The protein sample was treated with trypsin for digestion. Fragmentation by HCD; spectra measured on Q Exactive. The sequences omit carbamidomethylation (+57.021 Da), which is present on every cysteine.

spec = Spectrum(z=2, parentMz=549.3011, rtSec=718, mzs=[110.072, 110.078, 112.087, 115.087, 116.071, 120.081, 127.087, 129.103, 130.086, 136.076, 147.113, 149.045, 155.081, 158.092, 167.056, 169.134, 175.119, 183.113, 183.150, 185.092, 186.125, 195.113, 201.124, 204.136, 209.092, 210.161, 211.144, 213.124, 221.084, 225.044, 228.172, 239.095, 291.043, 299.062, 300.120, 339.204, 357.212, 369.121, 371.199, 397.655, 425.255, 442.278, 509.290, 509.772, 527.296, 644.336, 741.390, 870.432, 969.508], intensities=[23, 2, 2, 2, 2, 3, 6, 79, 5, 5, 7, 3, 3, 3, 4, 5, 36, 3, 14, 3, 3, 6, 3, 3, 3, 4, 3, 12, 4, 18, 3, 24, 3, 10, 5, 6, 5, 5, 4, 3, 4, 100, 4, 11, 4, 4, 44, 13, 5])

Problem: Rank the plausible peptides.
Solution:
- KVEPSDPVAR (confident, 99%)

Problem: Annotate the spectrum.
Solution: y1 +R 175.12 | y4 +PVA 442.28 | y6 +SD 644.34 | y7 +P 741.39 | y7^2+ 371.20 | y8 +E 870.43 | y9 +V 969.51 | b2 +KV 228.17 | b3 +E 357.21 | y1-17 158.09 | y4-17 425.26 | b2-18 210.16 | b2-17 211.14 | b3-18 339.20 | internal PS 185.09 | internal PSD 300.12 | Imm-R-17 112.09